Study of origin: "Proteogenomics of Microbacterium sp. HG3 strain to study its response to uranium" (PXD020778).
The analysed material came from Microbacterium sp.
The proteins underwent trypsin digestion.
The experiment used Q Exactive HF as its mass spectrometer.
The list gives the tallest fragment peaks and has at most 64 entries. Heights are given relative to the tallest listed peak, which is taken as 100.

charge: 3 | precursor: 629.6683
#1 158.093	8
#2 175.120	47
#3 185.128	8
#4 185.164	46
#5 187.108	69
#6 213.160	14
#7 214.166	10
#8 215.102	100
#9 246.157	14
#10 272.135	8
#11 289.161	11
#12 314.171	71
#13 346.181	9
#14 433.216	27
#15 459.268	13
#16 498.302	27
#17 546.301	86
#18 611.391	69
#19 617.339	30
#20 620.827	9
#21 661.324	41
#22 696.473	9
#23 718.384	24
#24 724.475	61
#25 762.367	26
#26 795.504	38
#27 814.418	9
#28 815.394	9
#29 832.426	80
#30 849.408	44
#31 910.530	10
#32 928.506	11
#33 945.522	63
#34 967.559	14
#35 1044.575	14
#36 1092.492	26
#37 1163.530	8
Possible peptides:
* IRDIIIAN[Deamidated]GASTDSGINR: secure
Modified residues: deamidation on N8
Monoisotopic mass: 1885.9858 Da
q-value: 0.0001
Neutral mass: 1885.983 Da
Stretches of unproven order: I1-I4, G15-I16
Assigned peaks:
#1 158.093	8 <y1-NH3>
#2 175.120	47 <y1>
#3 185.128	8 <int(IA)>
#4 185.164	46 <none>
#5 187.108	69 <none>
#6 213.160	14 <none>
#7 214.166	10 <none>
#8 215.102	100 <none>
#9 246.157	14 <none>
#10 272.135	8 <y2-NH3>
#11 289.161	11 <y2>
#12 314.171	71 <none>
#13 346.181	9 <none>
#14 433.216	27 <none>
#15 459.268	13 <y4>
#16 498.302	27 <b4>
#17 546.301	86 <y5>
#18 611.391	69 <b5>
#19 617.339	30 <none>
#20 620.827	9 <none>
#21 661.324	41 <y6>
#22 696.473	9 <a6>
#23 718.384	24 <none>
#24 724.475	61 <b6>
#25 762.367	26 <y7>
#26 795.504	38 <b7>
#27 814.418	9 <none>
#28 815.394	9 <none>
#29 832.426	80 <none>
#30 849.408	44 <y8>
#31 910.530	10 <b8>
#32 928.506	11 <none>
#33 945.522	63 <none>
#34 967.559	14 <b9>
#35 1044.575	14 <none>
#36 1092.492	26 <y11>
#37 1163.530	8 <y12>